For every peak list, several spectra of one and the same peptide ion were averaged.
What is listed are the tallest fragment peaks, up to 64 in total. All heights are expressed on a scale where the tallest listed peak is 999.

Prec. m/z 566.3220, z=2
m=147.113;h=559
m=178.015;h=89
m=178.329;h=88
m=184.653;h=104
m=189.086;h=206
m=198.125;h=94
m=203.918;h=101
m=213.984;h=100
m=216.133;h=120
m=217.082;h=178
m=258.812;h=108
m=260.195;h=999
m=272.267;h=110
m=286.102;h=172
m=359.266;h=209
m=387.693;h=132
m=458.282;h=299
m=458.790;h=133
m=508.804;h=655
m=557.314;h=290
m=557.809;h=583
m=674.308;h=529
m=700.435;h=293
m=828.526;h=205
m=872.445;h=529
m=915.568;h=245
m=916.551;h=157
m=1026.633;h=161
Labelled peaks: y1 147.113, a2 189.086, int. SK-H2O 198.125, int. SK 216.133, b2 217.082, y2 260.195, b3-H2O 286.102, y3 359.266, y8^2 458.282, y8^2 M+1 458.790, y9^2 508.804, parent-H2O^2 557.314, parent-NH3^2 557.809, b6 674.308, y6 700.435, y7 828.526, b8 872.445, y8 915.568
Putative peptide: DTSKNQVVLK (almost certain)
Molecular formula: C48H86N14O17; Calculated monoisotopic mass: 1130.6295 Da; Cleavages seen: 8 of 9; Residues the ladder does not order: N5-Q6

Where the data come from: Precursors were fragmented using HCD.